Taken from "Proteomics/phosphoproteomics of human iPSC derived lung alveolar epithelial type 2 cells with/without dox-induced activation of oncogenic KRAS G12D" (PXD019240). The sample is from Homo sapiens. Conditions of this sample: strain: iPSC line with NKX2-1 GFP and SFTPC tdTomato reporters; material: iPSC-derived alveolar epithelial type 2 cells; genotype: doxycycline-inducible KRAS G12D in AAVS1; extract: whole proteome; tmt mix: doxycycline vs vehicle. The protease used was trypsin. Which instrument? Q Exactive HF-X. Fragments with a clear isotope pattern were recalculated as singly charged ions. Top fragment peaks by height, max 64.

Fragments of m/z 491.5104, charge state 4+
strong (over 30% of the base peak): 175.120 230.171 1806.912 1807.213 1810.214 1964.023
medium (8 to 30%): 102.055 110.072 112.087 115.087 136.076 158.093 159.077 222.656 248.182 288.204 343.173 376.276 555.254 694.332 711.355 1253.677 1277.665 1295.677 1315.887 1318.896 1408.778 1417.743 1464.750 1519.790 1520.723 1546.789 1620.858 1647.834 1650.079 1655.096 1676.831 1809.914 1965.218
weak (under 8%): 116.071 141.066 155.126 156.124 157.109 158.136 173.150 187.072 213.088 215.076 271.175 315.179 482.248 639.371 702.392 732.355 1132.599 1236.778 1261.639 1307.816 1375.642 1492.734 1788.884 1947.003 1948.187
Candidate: RGERPDYK(+229.16)GEEELR
Probability: 99%
Molecular formula: C80[13C]4H136N25[15N]O28; Error: +0.2 ppm; Matched intensity: 41%; Protein match: Serine/arginine repetitive matrix protein 2 (SRRM2, Q9UQ35); Position in protein: 30-43
Ion assignments:
* 175.120 = y1
* 288.204 = y2
* 732.355 = y6
* 1464.750 = y10
* 1620.858 = y11
* 1806.912 = y13
* 343.173 = b3
* 711.355 = b6
* 1417.743 = b10
* 1546.789 = b11
* 157.109 = y1-H2O
* 158.093 = y1-NH3
* 271.175 = y2-NH3
* 482.248 = b4-NH3
* 694.332 = b6-NH3
* 315.179 = a3
* 102.055 = immonium E
* 112.087 = immonium R-NH3
* 136.076 = immonium Y
* 230.171 = cleaved tag